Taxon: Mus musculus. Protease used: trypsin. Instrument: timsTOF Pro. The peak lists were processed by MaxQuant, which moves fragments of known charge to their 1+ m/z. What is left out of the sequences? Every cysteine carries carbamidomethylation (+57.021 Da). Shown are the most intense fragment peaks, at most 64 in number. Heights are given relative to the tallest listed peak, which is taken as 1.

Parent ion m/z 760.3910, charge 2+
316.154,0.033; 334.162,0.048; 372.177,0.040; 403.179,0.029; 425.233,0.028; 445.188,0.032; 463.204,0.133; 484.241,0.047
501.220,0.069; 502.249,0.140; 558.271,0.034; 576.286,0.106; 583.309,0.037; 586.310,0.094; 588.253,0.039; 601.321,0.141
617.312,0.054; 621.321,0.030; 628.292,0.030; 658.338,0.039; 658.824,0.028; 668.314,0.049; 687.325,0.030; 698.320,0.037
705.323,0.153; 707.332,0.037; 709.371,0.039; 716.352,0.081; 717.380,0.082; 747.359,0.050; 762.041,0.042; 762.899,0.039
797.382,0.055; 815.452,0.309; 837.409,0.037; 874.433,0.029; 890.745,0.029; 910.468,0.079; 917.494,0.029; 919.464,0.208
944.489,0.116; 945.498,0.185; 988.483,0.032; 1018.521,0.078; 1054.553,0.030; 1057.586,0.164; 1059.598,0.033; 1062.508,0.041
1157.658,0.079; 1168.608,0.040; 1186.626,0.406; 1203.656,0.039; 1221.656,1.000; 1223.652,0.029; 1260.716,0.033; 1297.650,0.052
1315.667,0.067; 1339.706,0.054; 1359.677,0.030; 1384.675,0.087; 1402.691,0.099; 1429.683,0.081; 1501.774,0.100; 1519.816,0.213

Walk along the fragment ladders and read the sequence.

The precursor ion at m/z 760.3910 carries charge 2+, so its neutral mass is 1518.767 Da.

y series from the C-terminal end, starting value H2O + H+ (19.018):
y? 334.162: +315.144 = unidentified residues
y? 463.204: +129.042 = E
y? 576.286: +113.082 = L/I
y? 705.323: +129.037 = E
y? 919.464: +214.141 = a gap that could be L/I + T
y? 1018.521: +99.057 = V
Gap between the last y ion and the whole peptide (MH+): 501.25 = unidentified residues

Reading the b ions from the N-terminus, with a proton (1.007) as the start:
b? 502.249: +501.242 = unidentified residues
b? 601.321: +99.072 = V
b? 815.452: +214.131 = a gap that could be L/I + T
b? 944.489: +129.037 = E
b? 1057.586: +113.097 = L/I
b? 1186.626: +129.040 = E
b? 1315.667: +129.041 = E
b? 1402.691: +87.024 = S
(MH+ - H2O) less the final b ion: 99.07 = V

That gives {501.242}V{214.131}ELEESV; these steps do not settle the rest. L stands for leucine or isoleucine, which have the same mass.

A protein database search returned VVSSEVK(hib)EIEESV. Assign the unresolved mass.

501.242: VVSSE, 501.243 by calculation
214.131: K(hib), 214.132 by calculation
Calculated mass 1518.766 Da; observed 1518.767 Da.

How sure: 0.90
Peak assignments: 316.154 (y3-H2O+), 334.162 (y3+), 372.177 (int. EIE), 445.188 (y4-H2O+), 463.204 (y4+), 484.241 (b5-H2O+), 501.220 (int. EIEE), 502.249 (b5+), 558.271 (y5-H2O+), 576.286 (y5+), 583.309 (b6-H2O+), 586.310 (int. K(hib)EIE), 601.321 (b6+), 658.338 (b11++), 687.325 (y6-H2O+), 705.323 (y6+), 815.452 (b7+), 919.464 (y7+), 944.489 (b8+), 1018.521 (y8+), 1057.586 (b9+), 1168.608 (b10-H2O+), 1186.626 (b10+), 1297.650 (b11-H2O+), 1315.667 (b11+), 1384.675 (b12-H2O+), 1402.691 (b12+)